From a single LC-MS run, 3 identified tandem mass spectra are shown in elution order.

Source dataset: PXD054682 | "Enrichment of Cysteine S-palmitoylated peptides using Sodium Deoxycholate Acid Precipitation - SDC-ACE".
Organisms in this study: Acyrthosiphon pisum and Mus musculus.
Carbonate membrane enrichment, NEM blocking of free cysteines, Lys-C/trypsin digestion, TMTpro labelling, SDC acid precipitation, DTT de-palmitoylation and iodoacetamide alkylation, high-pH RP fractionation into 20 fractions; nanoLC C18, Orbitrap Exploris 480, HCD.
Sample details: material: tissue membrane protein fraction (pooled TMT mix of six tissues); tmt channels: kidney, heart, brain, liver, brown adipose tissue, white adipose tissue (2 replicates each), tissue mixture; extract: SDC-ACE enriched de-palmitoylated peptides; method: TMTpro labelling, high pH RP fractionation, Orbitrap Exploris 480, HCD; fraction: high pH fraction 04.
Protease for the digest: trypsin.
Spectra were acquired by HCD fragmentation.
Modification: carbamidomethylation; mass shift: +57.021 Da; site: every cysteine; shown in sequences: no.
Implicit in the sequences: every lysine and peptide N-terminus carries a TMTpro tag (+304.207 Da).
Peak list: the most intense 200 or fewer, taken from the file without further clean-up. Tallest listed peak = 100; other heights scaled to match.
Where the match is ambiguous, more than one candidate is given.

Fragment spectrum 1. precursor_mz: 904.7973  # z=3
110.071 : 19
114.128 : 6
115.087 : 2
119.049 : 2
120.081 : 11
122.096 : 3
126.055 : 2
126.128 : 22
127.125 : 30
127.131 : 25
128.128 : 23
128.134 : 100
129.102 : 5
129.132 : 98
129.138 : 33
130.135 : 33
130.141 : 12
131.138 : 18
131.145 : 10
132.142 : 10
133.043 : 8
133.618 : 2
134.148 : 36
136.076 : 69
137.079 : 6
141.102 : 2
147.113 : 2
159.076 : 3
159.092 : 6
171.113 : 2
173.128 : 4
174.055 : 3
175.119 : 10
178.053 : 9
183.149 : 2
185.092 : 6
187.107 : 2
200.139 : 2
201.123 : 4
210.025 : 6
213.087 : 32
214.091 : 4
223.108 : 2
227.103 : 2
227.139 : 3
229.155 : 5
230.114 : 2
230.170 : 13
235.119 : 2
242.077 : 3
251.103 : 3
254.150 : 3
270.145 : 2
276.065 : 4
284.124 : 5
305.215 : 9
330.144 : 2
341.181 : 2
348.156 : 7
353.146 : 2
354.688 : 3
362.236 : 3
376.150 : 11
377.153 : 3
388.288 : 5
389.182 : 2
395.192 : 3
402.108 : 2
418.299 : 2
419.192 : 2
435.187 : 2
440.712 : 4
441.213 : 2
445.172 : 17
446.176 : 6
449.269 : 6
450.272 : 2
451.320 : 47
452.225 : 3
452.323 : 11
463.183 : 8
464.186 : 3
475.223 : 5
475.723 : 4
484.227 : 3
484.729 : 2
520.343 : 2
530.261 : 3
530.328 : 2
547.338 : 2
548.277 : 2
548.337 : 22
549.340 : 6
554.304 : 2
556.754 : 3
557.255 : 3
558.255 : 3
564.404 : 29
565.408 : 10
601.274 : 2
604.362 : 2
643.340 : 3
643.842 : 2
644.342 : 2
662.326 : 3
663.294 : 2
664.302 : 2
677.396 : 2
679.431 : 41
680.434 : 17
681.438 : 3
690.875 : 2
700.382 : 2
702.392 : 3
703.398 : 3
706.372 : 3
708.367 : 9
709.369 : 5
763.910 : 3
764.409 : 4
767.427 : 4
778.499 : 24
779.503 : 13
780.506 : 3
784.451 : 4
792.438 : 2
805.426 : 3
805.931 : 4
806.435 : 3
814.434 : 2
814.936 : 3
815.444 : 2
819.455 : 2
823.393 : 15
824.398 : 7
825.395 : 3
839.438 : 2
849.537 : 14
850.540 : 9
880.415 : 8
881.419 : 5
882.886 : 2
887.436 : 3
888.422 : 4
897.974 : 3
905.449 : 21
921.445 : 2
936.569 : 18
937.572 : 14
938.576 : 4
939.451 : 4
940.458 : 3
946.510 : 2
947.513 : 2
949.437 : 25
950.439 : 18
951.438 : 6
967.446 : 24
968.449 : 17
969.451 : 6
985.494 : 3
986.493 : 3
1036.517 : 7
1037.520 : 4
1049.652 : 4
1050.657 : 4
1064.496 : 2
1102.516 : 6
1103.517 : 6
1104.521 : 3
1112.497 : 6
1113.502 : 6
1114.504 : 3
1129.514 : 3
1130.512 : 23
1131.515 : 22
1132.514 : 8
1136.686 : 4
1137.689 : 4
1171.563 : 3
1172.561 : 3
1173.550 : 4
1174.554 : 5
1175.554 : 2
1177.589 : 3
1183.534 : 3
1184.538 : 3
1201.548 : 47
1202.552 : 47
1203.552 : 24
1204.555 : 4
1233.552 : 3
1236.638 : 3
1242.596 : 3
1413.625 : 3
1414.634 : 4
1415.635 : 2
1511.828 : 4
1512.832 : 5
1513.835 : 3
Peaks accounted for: [(128.134, "tag reporter"), (129.132, "tag reporter"), (136.076, "Imm-Y"), (1202.552, "b9 13C"), (451.320, "y1"), (1201.548, "b9"), (679.431, "y3"), (134.148, "tag reporter"), (129.138, "tag reporter"), (130.135, "tag reporter"), (213.087, "int PD"), (127.125, "tag reporter"), (564.404, "y2"), (949.437, "b7-H2O"), (127.131, "tag reporter"), (967.446, "b7"), (778.499, "y4"), (1203.552, "b9 13C2"), (1130.512, "b8"), (128.128, "tag reporter"), (1131.515, "b8 13C"), (126.128, "tag reporter"), (548.337, "b3"), (950.439, "b7-H2O 13C"), (131.138, "tag reporter"), (936.569, "y6"), (680.434, "y3 13C"), (968.449, "b7 13C"), (823.393, "b5"), (937.572, "y6 13C"), (849.537, "y5"), (779.503, "y4 13C"), (130.141, "tag reporter"), (376.150, "int PDY"), (452.323, "y1 13C"), (565.408, "y2 13C"), (131.145, "tag reporter"), (132.142, "tag reporter"), (708.367, "b4"), (305.215, "cleaved tag"), (850.540, "y5 13C"), (880.415, "b6"), (1132.514, "b8 13C2"), (463.183, "int PDYS"), (133.043, "Imm-C(cam)"), (824.398, "b5 13C"), (1102.516, "a8"), (1103.517, "a8 13C"), (1112.497, "b8-H2O"), (137.079, "Imm-Y 13C"), (1113.502, "b8-H2O 13C"), (449.269, "b2"), (969.451, "b7 13C2"), (549.340, "b3 13C"), (185.092, "int PD-CO"), (951.438, "b7-H2O 13C2"), (881.419, "b6 13C"), (284.124, "int APD"), (1512.832, "y11 13C"), (1174.554, "a9 13C"), (709.369, "b4 13C"), (1173.550, "a9"), (938.576, "y6 13C2"), (173.128, "int SL-CO"), (1414.634, "b11 13C"), (939.451, "a7"), (1204.555, "b9 13C3"), (201.123, "int SL"), (1136.686, "y8"), (1511.828, "y11"), (276.065, "int CD"), (214.091, "int PD 13C"), (1049.652, "y7"), (1137.689, "y8 13C"), (1050.657, "y7 13C"), (251.103, "int SY"), (377.153, "int PDY 13C"), (362.236, "b1"), (1513.835, "y11 13C2"), (1184.538, "b9-H2O 13C"), (681.438, "y3 13C2"), (940.458, "a7 13C"), (1183.534, "b9-H2O"), (1413.625, "b11"), (159.076, "int SA"), (825.395, "b5 13C2"), (1104.521, "a8 13C2"), (1114.504, "b8-H2O 13C2"), (780.506, "y4 13C2"), (464.186, "int PDYS 13C"), (520.343, "a3"), (530.328, "b3-H2O"), (419.192, "int SYAP"), (663.294, "int PDYSLS"), (187.107, "int SV"), (1415.635, "b11 13C2"), (1175.554, "a9 13C2"), (450.272, "b2 13C"), (171.113, "int AV"), (223.108, "int SY-CO")]
Likeliest peptide: GSVCDGSYAPDYSLSAVDLK, confident
Mass error: +3.4 ppm | Matched intensity: 78%

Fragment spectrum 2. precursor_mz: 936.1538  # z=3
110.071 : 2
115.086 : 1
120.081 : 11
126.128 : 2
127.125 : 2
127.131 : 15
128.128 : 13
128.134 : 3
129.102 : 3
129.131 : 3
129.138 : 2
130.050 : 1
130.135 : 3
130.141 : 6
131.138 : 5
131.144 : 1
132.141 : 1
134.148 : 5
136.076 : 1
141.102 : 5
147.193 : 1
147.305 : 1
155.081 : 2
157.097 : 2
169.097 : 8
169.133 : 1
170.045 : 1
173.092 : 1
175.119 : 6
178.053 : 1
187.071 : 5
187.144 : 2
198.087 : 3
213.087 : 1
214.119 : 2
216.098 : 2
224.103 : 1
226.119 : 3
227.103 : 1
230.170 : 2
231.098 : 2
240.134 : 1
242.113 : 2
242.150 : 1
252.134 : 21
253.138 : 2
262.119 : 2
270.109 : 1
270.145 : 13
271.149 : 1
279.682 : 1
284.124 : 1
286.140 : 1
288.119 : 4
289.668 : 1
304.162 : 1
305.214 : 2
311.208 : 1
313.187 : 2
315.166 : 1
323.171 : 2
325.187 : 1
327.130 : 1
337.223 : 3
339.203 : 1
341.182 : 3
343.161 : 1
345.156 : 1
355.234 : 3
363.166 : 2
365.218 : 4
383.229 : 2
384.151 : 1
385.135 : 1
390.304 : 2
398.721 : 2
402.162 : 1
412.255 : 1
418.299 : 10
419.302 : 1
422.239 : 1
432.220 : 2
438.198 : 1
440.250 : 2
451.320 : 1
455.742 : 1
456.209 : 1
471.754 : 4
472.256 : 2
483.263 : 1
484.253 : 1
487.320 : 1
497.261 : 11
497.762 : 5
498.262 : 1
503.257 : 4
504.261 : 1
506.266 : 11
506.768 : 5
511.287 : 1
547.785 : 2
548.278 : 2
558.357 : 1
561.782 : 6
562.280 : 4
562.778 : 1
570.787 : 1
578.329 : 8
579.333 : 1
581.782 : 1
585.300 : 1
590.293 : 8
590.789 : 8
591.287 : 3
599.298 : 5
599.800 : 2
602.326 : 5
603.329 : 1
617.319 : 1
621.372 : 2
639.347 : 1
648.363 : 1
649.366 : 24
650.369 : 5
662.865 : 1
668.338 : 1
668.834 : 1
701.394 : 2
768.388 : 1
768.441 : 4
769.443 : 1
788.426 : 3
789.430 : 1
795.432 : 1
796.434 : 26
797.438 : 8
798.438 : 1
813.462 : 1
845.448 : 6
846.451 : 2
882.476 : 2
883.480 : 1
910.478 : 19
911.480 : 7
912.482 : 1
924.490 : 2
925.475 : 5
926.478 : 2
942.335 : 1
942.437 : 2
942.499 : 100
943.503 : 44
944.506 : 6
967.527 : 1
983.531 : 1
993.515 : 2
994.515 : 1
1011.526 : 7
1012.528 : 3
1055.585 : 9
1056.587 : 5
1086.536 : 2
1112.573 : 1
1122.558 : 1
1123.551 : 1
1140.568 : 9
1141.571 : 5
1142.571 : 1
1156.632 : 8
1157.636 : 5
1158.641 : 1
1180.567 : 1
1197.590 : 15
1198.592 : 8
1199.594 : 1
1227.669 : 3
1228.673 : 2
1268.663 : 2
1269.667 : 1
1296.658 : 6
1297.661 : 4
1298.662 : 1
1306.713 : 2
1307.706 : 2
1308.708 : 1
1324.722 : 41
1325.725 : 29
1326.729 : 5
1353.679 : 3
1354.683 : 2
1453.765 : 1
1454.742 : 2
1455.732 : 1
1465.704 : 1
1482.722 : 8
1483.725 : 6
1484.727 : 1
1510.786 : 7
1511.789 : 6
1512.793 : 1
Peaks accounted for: [(942.499, "y9"), (943.503, "y9 13C"), (1324.722, "y13"), (1325.725, "y13 13C"), (796.434, "b4"), (649.366, "b3"), (252.134, "y4²⁺"), (910.478, "b5"), (1197.590, "b8"), (127.131, "tag reporter"), (270.145, "int PAT"), (128.128, "tag reporter"), (120.081, "Imm-F"), (418.299, "b1"), (1140.568, "b7"), (1055.585, "y10"), (1482.722, "b11"), (578.329, "b2"), (1156.632, "y11"), (169.097, "int PA"), (1198.592, "b8 13C"), (797.438, "b4 13C"), (911.480, "b5 13C"), (1011.526, "b6"), (1510.786, "y15"), (1296.658, "b9"), (130.141, "tag reporter"), (1483.725, "b11 13C"), (845.448, "y8"), (175.119, "y1"), (944.506, "y9 13C2"), (1511.789, "y15 13C"), (1326.729, "y13 13C2"), (131.138, "tag reporter"), (925.475, "y9-NH3"), (141.102, "int PA-CO"), (602.326, "y5"), (134.148, "tag reporter"), (1157.636, "y11 13C"), (187.071, "int EG"), (650.369, "b3 13C"), (1141.571, "b7 13C"), (1056.587, "y10 13C"), (503.257, "y4"), (768.441, "a4"), (471.754, "y9²⁺"), (288.119, "int TEG"), (1297.661, "b9 13C"), (341.182, "int PGSV"), (129.102, "int GV-CO"), (1227.669, "y12"), (1353.679, "b10"), (198.087, "int NT-H2O"), (1012.528, "b6 13C"), (129.131, "tag reporter"), (128.134, "tag reporter"), (130.135, "tag reporter"), (788.426, "y7"), (127.125, "tag reporter"), (993.515, "b6-H2O"), (621.372, "a3"), (846.451, "y8 13C"), (231.098, "int TE"), (440.250, "int PGSVV"), (216.098, "int NT"), (157.097, "int GV"), (1354.683, "b10 13C"), (242.113, "int PGS"), (390.304, "a1"), (1228.673, "y12 13C"), (383.229, "int PATI"), (1307.706, "y13-NH3"), (155.081, "int PG"), (129.138, "tag reporter"), (1268.663, "a9"), (926.478, "y9-NH3 13C"), (701.394, "y6"), (262.119, "int FN"), (126.128, "tag reporter"), (214.119, "int GVG"), (472.256, "y9²⁺ 13C"), (1306.713, "y13-H2O"), (924.490, "y9-H2O"), (305.214, "cleaved tag"), (432.220, "y3"), (363.166, "int FNT"), (1122.558, "b7-H2O"), (1199.594, "b8 13C2"), (579.333, "b2 13C"), (1453.765, "y14"), (1180.567, "b8-NH3"), (1484.727, "b11 13C2"), (1112.573, "a7"), (402.162, "int NTEG"), (912.482, "b5 13C2"), (419.302, "b1 13C"), (213.087, "int TE-H2O"), (304.162, "y2"), (343.161, "int EGVG"), (271.149, "int PAT 13C"), (286.140, "int EGV"), (511.287, "int PGSVVA"), (798.438, "b4 13C2"), (224.103, "int PGS-H2O"), (1512.793, "y15 13C2"), (284.124, "int GEP"), (1123.551, "b7-H2O 13C"), (173.092, "int AT"), (270.109, "int TEG-H2O"), (1465.704, "b11-NH3"), (769.443, "a4 13C"), (1269.667, "a9 13C"), (983.531, "a6"), (603.329, "y5 13C"), (994.515, "b6-H2O 13C"), (1298.662, "b9 13C2"), (1308.708, "y13-NH3 13C"), (345.156, "int FNT-H2O"), (789.430, "y7 13C"), (132.141, "tag reporter"), (504.261, "y4 13C"), (662.865, "y13²⁺"), (131.144, "tag reporter"), (585.300, "y5-NH3"), (1158.641, "y11 13C2"), (1142.571, "b7 13C2"), (227.103, "int EP")]
Likeliest peptide: ICAFNTEGVGEPATIPGSVVAQER, confident
Mass error: +3.7 ppm | Matched intensity: 83%

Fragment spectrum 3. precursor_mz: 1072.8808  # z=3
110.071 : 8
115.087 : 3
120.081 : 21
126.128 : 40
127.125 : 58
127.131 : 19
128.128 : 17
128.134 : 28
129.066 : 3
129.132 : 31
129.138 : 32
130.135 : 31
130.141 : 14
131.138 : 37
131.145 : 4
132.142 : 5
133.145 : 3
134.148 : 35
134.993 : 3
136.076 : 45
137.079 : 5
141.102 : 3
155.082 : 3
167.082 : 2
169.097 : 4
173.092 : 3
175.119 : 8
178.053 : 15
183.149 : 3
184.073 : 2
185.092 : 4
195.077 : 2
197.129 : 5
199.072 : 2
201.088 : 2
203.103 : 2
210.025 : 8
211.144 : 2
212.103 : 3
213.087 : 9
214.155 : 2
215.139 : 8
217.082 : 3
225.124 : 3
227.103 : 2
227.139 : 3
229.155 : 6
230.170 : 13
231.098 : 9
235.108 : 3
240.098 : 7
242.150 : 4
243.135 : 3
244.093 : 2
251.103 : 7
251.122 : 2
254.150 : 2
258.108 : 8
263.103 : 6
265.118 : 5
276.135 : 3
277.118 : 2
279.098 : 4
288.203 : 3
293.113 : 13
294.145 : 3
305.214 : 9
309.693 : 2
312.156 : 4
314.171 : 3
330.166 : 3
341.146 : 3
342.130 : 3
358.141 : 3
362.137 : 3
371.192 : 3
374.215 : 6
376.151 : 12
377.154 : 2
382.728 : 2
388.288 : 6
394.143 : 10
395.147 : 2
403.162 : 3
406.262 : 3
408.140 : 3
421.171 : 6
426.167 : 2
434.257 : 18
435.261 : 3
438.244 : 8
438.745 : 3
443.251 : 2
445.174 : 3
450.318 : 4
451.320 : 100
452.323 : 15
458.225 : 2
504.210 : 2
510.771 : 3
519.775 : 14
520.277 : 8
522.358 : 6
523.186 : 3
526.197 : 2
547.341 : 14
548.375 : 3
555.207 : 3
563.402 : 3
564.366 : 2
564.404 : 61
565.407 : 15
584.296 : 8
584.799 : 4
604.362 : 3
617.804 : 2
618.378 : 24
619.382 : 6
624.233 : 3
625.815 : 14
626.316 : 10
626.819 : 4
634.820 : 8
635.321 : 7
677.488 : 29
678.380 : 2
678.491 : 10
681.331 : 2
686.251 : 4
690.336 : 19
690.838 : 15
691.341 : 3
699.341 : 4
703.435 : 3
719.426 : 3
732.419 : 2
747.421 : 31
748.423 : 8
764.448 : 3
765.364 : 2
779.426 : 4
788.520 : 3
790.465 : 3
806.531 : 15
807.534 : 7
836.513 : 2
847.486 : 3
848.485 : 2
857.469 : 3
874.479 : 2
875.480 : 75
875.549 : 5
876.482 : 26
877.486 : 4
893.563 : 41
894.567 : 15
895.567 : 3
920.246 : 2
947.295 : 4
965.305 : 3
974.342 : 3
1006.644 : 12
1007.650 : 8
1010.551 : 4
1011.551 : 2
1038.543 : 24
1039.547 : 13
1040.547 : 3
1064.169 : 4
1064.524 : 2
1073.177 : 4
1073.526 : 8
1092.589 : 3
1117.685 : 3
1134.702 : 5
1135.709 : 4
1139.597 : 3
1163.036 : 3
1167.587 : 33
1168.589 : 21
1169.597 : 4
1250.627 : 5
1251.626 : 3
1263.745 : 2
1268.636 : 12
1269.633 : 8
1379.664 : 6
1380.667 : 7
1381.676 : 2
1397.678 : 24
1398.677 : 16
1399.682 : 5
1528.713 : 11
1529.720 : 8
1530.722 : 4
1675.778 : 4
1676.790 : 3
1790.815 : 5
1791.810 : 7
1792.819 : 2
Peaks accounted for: [(451.320, "y1"), (875.480, "b5"), (564.404, "y2"), (127.125, "tag reporter"), (136.076, "Imm-Y"), (893.563, "y5"), (126.128, "tag reporter"), (131.138, "tag reporter"), (134.148, "tag reporter"), (1167.587, "b7"), (129.138, "tag reporter"), (747.421, "b4"), (129.132, "tag reporter"), (130.135, "tag reporter"), (677.488, "y3"), (128.134, "tag reporter"), (876.482, "b5 13C"), (618.378, "b3"), (1038.543, "b6"), (1397.678, "b9"), (120.081, "Imm-F"), (1168.589, "b7 13C"), (127.131, "tag reporter"), (434.257, "b1"), (128.128, "tag reporter"), (1398.677, "b9 13C"), (806.531, "y4"), (452.323, "y1 13C"), (565.407, "y2 13C"), (894.567, "y5 13C"), (547.341, "b2"), (130.141, "tag reporter"), (1039.547, "b6 13C"), (293.113, "int YE"), (1006.644, "y6"), (1268.636, "b8"), (1528.713, "b10"), (678.491, "y3 13C"), (394.143, "int MFD"), (305.214, "cleaved tag"), (213.087, "int ET-H2O"), (231.098, "int ET"), (1529.720, "b10 13C"), (1007.650, "y6 13C"), (748.423, "b4 13C"), (258.108, "int EQ"), (215.139, "int EL-CO"), (1269.633, "b8 13C"), (251.103, "int DY-CO"), (240.098, "int EQ-H2O"), (1380.667, "b9-H2O 13C"), (1791.810, "b12 13C"), (807.534, "y4 13C"), (619.382, "b3 13C"), (1379.664, "b9-H2O"), (421.171, "int EQY"), (263.103, "int FD"), (1790.815, "b12"), (1134.702, "y7"), (1399.682, "b9 13C2"), (875.549, "y5-H2O"), (137.079, "Imm-Y 13C"), (132.142, "tag reporter"), (265.118, "int YE-CO"), (1250.627, "b8-H2O"), (312.156, "int LSE-H2O"), (131.145, "tag reporter"), (1530.722, "b10 13C2"), (242.150, "int QL"), (1675.778, "b11"), (279.098, "int DY"), (877.486, "b5 13C2"), (1169.597, "b7 13C2"), (1010.551, "a6"), (1135.709, "y7 13C"), (895.567, "y5 13C2"), (330.166, "int LSE"), (847.486, "a5"), (1117.685, "y7-NH3"), (555.207, "int FDYE"), (1040.547, "b6 13C2"), (403.162, "int EQY-H2O"), (435.261, "b1 13C"), (173.092, "int AE-CO"), (1251.626, "b8-H2O 13C"), (1676.790, "b11 13C"), (217.082, "int SE"), (1139.597, "a7"), (788.520, "y4-H2O"), (523.186, "int EMFD"), (133.145, "tag reporter"), (719.426, "a4"), (314.171, "int LAE"), (857.469, "b5-H2O"), (371.192, "int EQL"), (406.262, "a1"), (408.140, "int DYE"), (362.137, "int TEM"), (235.108, "int FD-CO"), (243.135, "int EL"), (225.124, "int EL-H2O"), (1792.819, "b12 13C2"), (203.103, "int ET-CO"), (848.485, "a5 13C"), (1381.676, "b9-H2O 13C2"), (395.147, "int MFD 13C"), (426.167, "int FDY"), (201.088, "int AE"), (1263.745, "y8"), (199.072, "int SE-H2O"), (443.251, "int LSEL"), (458.225, "int EQLS"), (214.155, "int QL-CO"), (1011.551, "a6 13C")]
Likeliest peptide: ELAEQYETEMFDYEQLSELLK, confident
Mass error: +3.9 ppm | Matched intensity: 78%